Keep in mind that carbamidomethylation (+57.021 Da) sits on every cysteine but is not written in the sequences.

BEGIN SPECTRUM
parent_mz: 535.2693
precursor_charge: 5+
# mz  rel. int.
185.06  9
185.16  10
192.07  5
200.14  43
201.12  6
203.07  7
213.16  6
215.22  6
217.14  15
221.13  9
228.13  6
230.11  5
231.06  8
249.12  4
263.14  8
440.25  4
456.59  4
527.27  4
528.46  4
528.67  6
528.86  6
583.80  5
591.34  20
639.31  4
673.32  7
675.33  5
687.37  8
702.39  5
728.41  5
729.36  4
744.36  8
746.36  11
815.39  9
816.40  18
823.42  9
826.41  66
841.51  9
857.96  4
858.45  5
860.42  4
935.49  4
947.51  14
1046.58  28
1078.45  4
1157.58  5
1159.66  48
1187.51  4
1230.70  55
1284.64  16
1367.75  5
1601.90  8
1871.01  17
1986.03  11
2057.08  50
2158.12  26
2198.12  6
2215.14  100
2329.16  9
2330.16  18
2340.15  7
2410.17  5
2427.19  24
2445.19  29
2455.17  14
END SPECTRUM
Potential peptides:
* NIDDGTADRPYSHALVAGIDRYPR [almost certain]
Modifications: none
Theoretical neutral mass: 2671.3103 Da
Mass error: -0.1 ppm
Cleavages seen: 14 of 23
Source protein: Large ribosomal subunit protein eL27 (rpl27, Q7ZV82)
Protein's organism: Danio rerio
Order not shown by the fragments: N1-I2, P10-S12, A17-D20, R21-R24
Annotation:
2215.14,y20
1230.70,y11
2057.08,y18
1159.66,y10
200.14,a2
2445.19,y22
1046.58,y9
2158.12,y19
2427.19,y22-H2O
591.34,y4
2330.16,y21
1871.01,y16
947.51,y8
1986.03,y17
185.16,int(LV-CO)
231.06,int(DD)
203.07,int(DD-CO)
228.13,b2
213.16,int(LV)
2198.12,y20-NH3
230.11,int(GTA)
1367.75,y12
456.59,y12+++
857.96,y15++

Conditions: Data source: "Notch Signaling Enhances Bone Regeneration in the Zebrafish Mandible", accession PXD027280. The sample was sourced from Danio rerio. The sample: material: regenerating mandible tissue. Cleaved with trypsin. MS used: Q Exactive HF. The peak lists were processed by MaxQuant, which moves fragments of known charge to their 1+ m/z.